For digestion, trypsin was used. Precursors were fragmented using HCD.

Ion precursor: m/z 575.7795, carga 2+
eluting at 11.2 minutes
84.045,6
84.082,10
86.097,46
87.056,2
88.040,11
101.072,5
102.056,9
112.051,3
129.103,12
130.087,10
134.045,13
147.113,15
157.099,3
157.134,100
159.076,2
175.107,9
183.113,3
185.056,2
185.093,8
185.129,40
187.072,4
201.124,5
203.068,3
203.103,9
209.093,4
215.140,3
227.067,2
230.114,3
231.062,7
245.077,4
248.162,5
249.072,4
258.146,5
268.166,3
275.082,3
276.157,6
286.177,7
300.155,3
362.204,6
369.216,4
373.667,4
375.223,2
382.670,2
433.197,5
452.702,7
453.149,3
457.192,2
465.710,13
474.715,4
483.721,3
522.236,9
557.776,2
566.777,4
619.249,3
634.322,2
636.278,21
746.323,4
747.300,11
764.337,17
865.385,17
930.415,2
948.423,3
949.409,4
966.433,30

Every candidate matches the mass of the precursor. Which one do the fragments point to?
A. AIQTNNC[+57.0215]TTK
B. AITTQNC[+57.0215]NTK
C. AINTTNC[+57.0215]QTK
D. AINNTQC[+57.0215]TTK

Option B, AITTQNC[+57.0215]NTK. b and y ions matched: 5 for A, 13 for B, 5 for C and 5 for D.

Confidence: firm
Assignments:
m/z 157.134: a2
m/z 86.097: imm L/I
m/z 185.129: b2
m/z 966.433: y8
m/z 636.278: y5
m/z 865.385: y7
m/z 764.337: y6
m/z 147.113: y1
m/z 129.103: y1-H2O
m/z 130.087: y1-NH3
m/z 84.082: imm K-NH3
m/z 522.236: y4
m/z 203.103: int TT
m/z 175.107: int TT-CO
m/z 185.093: int TT-H2O
m/z 286.177: b3
m/z 84.045: imm Q-NH3
m/z 362.204: y3
m/z 433.197: y7++
m/z 101.072: imm Q
m/z 248.162: y2
m/z 373.667: y6-H2O++
m/z 566.777: precursor-H2O++
m/z 746.323: y6-H2O
m/z 949.409: y8-NH3
m/z 369.216: b4-H2O
m/z 474.715: y8-H2O++
m/z 619.249: y5-NH3
m/z 215.140: int IT
m/z 268.166: b3-H2O
m/z 275.082: int NC[+57.0215]
m/z 230.114: int TQ
m/z 948.423: y8-H2O
m/z 483.721: y8++
m/z 382.670: y6++
m/z 87.056: imm N